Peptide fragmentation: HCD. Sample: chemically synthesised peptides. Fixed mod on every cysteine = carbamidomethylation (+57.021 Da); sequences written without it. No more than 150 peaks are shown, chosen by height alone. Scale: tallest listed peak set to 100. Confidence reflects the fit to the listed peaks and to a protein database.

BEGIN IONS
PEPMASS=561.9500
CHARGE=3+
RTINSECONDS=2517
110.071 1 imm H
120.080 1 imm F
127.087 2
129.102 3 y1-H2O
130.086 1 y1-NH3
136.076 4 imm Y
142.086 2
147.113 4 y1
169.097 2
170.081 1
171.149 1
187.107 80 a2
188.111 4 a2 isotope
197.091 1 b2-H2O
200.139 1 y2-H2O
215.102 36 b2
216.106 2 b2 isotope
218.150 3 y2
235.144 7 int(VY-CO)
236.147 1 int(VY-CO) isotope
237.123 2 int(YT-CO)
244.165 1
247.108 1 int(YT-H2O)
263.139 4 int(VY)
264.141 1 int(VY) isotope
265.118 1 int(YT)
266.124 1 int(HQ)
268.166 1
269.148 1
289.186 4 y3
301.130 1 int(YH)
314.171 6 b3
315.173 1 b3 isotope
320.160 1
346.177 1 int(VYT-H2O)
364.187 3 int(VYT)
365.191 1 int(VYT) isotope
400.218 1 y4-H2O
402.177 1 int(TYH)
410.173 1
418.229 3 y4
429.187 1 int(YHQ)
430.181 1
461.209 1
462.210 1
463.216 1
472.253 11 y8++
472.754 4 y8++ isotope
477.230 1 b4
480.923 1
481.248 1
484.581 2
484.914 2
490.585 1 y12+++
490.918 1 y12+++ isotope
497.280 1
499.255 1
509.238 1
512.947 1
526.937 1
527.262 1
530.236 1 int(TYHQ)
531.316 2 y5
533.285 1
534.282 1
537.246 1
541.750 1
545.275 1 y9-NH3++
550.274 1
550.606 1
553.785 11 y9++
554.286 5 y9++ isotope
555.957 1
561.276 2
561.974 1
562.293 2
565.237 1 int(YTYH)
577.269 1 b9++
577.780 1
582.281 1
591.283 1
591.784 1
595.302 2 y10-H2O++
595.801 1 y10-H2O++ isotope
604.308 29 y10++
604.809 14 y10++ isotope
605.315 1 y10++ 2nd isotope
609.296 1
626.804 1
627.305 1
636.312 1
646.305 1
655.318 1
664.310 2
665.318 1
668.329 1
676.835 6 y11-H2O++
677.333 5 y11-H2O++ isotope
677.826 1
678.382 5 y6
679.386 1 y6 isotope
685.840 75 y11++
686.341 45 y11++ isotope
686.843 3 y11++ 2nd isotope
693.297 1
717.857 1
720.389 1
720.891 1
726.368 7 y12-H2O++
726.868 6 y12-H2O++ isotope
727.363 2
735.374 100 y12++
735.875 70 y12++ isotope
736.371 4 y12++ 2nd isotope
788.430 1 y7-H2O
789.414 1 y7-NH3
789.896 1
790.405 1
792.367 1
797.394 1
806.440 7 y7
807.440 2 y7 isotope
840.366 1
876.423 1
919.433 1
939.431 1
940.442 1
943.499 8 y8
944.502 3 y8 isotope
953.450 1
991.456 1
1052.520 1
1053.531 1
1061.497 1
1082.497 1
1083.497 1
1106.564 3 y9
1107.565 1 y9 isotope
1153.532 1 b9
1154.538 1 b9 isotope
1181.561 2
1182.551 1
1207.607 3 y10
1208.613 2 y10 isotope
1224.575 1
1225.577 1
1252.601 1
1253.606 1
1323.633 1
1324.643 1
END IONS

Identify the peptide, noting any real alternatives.
1. DVVYTYHQFIEAAK	99%